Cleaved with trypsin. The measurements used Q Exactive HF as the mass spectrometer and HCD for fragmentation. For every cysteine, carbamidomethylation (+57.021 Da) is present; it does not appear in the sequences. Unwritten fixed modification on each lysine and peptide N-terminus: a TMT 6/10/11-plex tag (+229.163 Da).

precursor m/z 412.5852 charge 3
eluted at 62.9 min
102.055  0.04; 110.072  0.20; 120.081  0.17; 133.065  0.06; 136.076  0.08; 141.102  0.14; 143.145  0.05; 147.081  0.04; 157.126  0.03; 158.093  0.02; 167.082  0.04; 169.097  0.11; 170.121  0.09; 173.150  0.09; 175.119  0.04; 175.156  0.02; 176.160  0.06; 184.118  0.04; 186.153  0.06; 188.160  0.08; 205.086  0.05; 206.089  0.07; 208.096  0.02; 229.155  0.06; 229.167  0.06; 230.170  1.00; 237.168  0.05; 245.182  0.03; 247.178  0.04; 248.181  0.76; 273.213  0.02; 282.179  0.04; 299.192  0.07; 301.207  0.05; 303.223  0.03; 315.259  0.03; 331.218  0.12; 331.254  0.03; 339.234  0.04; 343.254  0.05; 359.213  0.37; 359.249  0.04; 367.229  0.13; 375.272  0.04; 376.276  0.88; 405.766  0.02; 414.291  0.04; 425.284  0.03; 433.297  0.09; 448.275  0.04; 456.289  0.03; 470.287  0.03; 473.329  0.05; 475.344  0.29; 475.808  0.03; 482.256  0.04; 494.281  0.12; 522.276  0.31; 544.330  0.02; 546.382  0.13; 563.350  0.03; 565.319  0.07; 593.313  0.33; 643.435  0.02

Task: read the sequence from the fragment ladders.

Neutral precursor mass: 1234.734 Da, from m/z 412.5852 at charge 3+.

y ions, from the C-terminus, starting at water plus a proton (19.018):
y1 376.276: +357.258 = K(+229.16)
y2 475.344: +99.068 = V
y3 546.382: +71.038 = A
y4 643.435: +97.053 = P
Delta (MH+ - last y): 592.31 = a gap, left open

With a proton (1.007) as the starting point, the b ladder from the N-terminus reads:
b1 359.213: +358.206 = E with the terminal +229.16
b2 522.276: +163.063 = Y
b3 593.313: +71.037 = A

This spectrum was matched to EYAPAVK, which has a computed mass of 1234.733 Da.

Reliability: 99%
Fragment annotation: 376.276 -> y1, 475.344 -> y2, 546.382 -> y3, 643.435 -> y4, 359.213 -> b1, 522.276 -> b2, 593.313 -> b3, 359.249 -> y1-17, 331.218 -> a1, 494.281 -> a2, 565.319 -> a3, 102.055 -> immonium E, 136.076 -> immonium Y, 230.170 -> tag ion